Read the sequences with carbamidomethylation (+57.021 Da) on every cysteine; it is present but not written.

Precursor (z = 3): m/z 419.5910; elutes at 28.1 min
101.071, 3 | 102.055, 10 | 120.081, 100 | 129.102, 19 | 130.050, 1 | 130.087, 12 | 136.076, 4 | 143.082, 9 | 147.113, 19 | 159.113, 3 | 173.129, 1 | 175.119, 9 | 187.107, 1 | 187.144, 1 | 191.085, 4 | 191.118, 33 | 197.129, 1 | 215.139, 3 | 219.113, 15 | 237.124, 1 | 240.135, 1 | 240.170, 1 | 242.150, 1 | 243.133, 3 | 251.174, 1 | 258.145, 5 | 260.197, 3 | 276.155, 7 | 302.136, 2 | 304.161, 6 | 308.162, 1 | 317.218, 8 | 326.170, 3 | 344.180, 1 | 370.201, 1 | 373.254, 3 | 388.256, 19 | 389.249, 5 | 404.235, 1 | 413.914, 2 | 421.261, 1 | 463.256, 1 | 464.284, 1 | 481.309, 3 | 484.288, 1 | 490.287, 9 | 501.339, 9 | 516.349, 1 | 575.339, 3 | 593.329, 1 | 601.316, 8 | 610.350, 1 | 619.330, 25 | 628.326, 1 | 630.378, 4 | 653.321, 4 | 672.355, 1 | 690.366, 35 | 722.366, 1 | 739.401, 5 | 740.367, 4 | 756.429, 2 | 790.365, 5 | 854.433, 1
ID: KKLEQEIAGLK
Reliability: 99%
Modified residues: none
Share of listed intensity explained: 29%
Backbone bonds with an ion: 7 of 10
Stretches of unproven order: L3-Q5
Explained peaks: 101.071 immonium Q, 102.055 immonium E, 129.102 b2^2, 130.087 y1-17, 147.113 y1, 159.113 y3^2, 240.170 b2-17, 242.150 int(IAG), 251.174 y5^2, 260.197 y2, 317.218 y3, 370.201 b6-17^2, 388.256 y4, 413.914 precursor-17^3, 481.309 b4-18, 490.287 b9-18^2, 501.339 y5, 610.350 b5-17, 630.378 y6, 739.401 b6-17, 756.429 b6

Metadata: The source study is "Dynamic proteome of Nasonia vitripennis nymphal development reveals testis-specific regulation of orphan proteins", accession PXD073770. This one is from Nasonia vitripennis. Enzyme used for proteolysis: trypsin. Analysis was carried out on Q Exactive HF.